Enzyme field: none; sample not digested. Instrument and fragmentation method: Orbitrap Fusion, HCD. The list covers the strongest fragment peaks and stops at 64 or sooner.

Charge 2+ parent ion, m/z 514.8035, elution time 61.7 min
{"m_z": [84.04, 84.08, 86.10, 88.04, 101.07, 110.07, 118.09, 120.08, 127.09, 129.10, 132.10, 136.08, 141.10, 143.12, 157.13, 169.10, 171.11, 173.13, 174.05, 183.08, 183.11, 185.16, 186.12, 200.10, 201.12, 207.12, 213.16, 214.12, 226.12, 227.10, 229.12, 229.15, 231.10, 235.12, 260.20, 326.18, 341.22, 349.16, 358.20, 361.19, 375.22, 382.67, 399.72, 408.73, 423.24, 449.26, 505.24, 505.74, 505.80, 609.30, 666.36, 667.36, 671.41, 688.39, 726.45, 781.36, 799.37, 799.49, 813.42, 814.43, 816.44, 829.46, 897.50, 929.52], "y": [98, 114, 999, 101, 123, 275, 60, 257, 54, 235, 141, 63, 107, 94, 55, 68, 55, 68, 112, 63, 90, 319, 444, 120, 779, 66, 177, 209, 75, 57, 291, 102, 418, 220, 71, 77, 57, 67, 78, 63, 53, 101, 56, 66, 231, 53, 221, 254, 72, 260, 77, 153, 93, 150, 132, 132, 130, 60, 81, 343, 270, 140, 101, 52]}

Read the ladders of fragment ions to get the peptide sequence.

The precursor ion at m/z 514.8035 carries charge 2+, so its neutral mass is 1027.592 Da.

With water plus a proton (19.018) as the starting point, the y ladder from the C-terminus reads:
y1 132.10: +113.08 = L/I
y2 260.20: +128.10 = K
y3 375.22: +115.02 = D
y(n) 688.39: +313.17 = residues left unassigned
y(n) 816.44: +128.05 = Q
y(n) 929.52: +113.08 = L/I
MH+ - last y ion: 99.08 = V

b series (read from the N-terminus; start 1.007, a proton):
b2 213.16: +212.15 = possibly L/I + V (order not shown)
b3 341.22: +128.06 = Q
b(n) 897.50: +556.28 = residues left unassigned
Mass difference, last b ion to MH+ minus H2O: 113.09 = L/I

Sequence with mass gaps: VLQ(313.17 Da)DKL. I and L are not distinguished.

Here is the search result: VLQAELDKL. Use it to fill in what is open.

AEL accounts for the 313.17 gap (calc. 313.164).
Calculated mass 1027.591 Da; observed 1027.592 Da.

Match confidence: almost certain
Peak identities: 84.04 is Imm-E-H2O, 84.08 is Imm-K-NH3, 86.10 is Imm-L/I, 88.04 is Imm-D, 101.07 is Imm-Q, 132.10 is y1+, 185.16 is a2+, 213.16 is b2+, 260.20 is y2+, 341.22 is b3+, 358.20 is y3-NH3+, 375.22 is y3+, 399.72 is y7-H2O++, 408.73 is y7++, 449.26 is b8++, 505.80 is p-H2O++, 688.39 is y6+, 816.44 is y7+, 897.50 is b8+, 929.52 is y8+